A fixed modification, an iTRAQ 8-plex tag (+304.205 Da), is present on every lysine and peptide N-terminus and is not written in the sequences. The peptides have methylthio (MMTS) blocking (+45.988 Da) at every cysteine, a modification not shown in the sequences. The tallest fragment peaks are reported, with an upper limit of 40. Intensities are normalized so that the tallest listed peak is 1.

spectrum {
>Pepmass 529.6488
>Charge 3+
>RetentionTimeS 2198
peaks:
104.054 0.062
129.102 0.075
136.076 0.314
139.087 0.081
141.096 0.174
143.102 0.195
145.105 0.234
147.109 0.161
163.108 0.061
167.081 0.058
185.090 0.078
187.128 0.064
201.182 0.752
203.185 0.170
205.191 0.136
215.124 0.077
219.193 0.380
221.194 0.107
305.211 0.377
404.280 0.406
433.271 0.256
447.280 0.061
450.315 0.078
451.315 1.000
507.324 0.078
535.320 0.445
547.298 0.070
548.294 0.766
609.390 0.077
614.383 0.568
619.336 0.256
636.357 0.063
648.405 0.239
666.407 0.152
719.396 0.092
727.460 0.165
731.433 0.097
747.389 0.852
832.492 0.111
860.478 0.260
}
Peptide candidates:
1. QDAQILYK (0.99)
Calculated monoisotopic mass: 1585.9289 Da
Mass error: -2.7 ppm
Share of listed intensity explained: 51%
Protein: Annexin A3 (ANXA3, P12429)
Protein positions: 177-184
Organism: Homo sapiens
Precursor neutral mass: 1585.925 Da
Assigned peaks: 136.076: Imm-Y, 305.211: intact tag, 433.271: b1, 451.315: y1, 548.294: b2, 614.383: y2, 619.336: b3, 719.396: a4, 727.460: y3, 747.389: b4, 860.478: b5

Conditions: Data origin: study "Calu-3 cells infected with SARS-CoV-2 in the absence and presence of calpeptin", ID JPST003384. Origin (species): Homo sapiens. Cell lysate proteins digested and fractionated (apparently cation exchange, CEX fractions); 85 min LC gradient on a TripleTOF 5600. Conditions of this sample: strain: Calu-3; material: cells. The protease here was trypsin. The data come from TripleTOF 5600.